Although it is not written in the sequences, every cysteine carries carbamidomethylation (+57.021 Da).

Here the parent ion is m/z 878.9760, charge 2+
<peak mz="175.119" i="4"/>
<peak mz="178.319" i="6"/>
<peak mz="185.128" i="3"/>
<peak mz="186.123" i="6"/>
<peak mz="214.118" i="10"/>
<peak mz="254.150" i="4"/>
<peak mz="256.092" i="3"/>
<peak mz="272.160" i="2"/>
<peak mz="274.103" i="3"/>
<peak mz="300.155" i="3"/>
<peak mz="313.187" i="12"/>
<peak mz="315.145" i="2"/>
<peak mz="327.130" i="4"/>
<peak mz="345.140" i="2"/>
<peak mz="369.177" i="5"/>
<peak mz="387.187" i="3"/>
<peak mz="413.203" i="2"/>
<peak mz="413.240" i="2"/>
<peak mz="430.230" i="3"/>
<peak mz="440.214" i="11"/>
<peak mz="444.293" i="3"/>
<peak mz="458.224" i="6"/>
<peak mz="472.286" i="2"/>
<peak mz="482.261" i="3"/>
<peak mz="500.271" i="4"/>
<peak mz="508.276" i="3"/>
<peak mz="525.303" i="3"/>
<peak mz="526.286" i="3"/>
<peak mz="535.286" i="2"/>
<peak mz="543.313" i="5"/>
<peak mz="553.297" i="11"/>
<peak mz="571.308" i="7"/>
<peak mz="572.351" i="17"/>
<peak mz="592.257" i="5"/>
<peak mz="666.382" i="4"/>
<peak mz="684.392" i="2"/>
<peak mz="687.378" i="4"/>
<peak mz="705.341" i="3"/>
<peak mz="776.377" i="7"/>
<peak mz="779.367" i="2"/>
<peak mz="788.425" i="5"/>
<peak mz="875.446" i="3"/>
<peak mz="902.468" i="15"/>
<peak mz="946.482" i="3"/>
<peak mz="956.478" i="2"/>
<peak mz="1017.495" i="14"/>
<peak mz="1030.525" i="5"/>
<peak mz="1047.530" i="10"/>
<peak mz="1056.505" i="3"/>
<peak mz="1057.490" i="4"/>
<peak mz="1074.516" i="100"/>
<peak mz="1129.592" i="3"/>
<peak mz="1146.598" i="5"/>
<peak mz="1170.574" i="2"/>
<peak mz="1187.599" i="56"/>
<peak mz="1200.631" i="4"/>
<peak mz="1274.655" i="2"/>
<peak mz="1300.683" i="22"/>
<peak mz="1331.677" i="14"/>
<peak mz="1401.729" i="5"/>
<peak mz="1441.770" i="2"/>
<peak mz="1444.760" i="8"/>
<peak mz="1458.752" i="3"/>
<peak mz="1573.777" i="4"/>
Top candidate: NVVIGQVTAVALSDDQK
How sure: firm, 99%
PTMs: none
Molecular formula: C75H129N21O27
Calculated mass: 1755.9367 Da
Precursor mass error: +0.4 ppm
Bonds covered: 11 of 16
Stretches of unproven order: N1-V2, S13-K17
Ion assignments: 186.123 -> a2+ | 214.118 -> b2+ | 313.187 -> b3+ | 592.257 -> y5+ | 705.341 -> y6+ | 776.377 -> y7+ | 875.446 -> y8+ | 946.482 -> y9+ | 1047.530 -> y10+ | 1146.598 -> y11+ | 1274.655 -> y12+ | 1331.677 -> y13+ | 1444.760 -> y14+
Probable co-eluting peptide: LADGTLLGDNTDGAGLVR, charge 2, m/z 879.46; its peaks: 175.119 -> y1+ | 185.128 -> b2+ | 300.155 -> b3+ | 444.293 -> y4+ | 458.224 -> b5+ | 571.308 -> b6+ | 572.351 -> y6+ | 684.392 -> b7+ | 687.378 -> y7+ | 788.425 -> y8+ | 902.468 -> y9+ | 1017.495 -> y10+ | 1074.516 -> y11+ | 1187.599 -> y12+ | 1300.683 -> y13+ | 1401.729 -> y14+ | 1458.752 -> y15+ | 1573.777 -> y16+

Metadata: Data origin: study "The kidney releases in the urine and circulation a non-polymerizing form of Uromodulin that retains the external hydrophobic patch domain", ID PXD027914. Sample conditions: organism: Homo sapiens; method: Orbitrap Fusion Lumos, trypsin digest, EThcD. The digest was prepared with trypsin. The method of fragmentation was HCD.